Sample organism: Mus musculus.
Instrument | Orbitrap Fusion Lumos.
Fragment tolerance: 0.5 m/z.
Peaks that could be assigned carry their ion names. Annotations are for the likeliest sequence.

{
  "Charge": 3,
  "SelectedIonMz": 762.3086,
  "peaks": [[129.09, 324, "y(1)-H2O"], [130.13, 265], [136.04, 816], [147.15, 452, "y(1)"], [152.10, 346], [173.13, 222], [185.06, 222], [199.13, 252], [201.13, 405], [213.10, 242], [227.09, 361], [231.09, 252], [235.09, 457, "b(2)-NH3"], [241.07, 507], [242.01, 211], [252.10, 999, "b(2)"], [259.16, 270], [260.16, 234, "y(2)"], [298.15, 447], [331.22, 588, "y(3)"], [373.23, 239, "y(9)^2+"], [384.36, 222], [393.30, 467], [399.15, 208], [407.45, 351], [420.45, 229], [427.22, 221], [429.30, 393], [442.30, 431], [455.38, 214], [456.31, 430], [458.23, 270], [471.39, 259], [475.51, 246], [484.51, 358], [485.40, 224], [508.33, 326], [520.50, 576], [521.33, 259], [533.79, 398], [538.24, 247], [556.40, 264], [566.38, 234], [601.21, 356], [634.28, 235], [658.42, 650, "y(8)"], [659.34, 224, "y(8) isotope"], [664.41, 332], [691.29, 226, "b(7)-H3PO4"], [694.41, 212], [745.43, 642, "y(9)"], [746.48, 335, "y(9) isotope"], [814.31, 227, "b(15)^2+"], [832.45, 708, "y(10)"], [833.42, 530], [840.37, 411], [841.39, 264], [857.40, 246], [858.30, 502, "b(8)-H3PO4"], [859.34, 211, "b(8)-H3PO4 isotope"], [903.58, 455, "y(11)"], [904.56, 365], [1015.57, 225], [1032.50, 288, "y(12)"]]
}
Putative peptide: NHPGS(+79.97)DTS(+79.97)PEAEASSGGGGVALK (confidence 60%); or NHPGSDT(+79.97)S(+79.97)PEAEASSGGGGVALK (confidence 25%); or NHPGS(+79.97)DT(+79.97)SPEAEASSGGGGVALK (confidence 15%)
The fragments leave the site open.
Protein's organism: Mus musculus